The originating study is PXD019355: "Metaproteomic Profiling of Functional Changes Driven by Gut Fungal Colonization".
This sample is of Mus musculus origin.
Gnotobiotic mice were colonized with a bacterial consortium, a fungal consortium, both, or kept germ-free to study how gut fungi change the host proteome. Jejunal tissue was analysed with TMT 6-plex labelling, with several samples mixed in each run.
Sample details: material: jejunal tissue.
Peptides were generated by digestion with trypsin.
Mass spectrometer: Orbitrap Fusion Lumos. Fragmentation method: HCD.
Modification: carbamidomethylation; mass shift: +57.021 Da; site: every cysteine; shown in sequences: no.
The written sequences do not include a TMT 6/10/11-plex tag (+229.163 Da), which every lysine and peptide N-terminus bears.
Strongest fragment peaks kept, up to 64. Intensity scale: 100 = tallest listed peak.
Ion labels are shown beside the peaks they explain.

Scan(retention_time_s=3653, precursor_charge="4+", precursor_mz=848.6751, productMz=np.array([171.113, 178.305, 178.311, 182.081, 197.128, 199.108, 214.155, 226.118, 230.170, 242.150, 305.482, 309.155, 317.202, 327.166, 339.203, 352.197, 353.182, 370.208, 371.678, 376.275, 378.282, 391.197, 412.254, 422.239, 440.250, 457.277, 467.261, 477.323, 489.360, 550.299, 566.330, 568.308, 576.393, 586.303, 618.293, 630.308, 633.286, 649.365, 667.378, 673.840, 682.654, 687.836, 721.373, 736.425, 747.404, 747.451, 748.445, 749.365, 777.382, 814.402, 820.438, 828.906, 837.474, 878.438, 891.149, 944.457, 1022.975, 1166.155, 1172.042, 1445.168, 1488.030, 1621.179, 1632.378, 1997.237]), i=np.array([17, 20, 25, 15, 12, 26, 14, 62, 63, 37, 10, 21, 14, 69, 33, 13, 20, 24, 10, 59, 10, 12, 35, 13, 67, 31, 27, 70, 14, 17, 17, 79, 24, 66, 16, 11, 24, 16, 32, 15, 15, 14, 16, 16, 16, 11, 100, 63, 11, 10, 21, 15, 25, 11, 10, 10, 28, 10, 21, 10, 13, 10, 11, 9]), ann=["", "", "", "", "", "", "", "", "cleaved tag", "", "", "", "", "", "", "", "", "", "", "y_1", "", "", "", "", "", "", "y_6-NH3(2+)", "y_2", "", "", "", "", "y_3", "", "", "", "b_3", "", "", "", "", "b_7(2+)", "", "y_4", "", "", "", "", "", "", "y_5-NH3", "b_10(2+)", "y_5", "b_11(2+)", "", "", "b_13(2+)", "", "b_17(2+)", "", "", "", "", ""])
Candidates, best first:
1) CQDHSCKPGQVCEPSGGVLTCVTK: 0.90
PTMs: only the fixed ones
Formula: C132[13C]12H238N37[15N]3O45S4
Bonds covered: 11 of 23
Measured neutral mass: 3390.671 Da
Cleavage: one end was not made by the enzyme
Residues whose order the peaks leave open: C1-D3, H4-K7, P8-Q10, C12-E13, P14-G17, V18-L19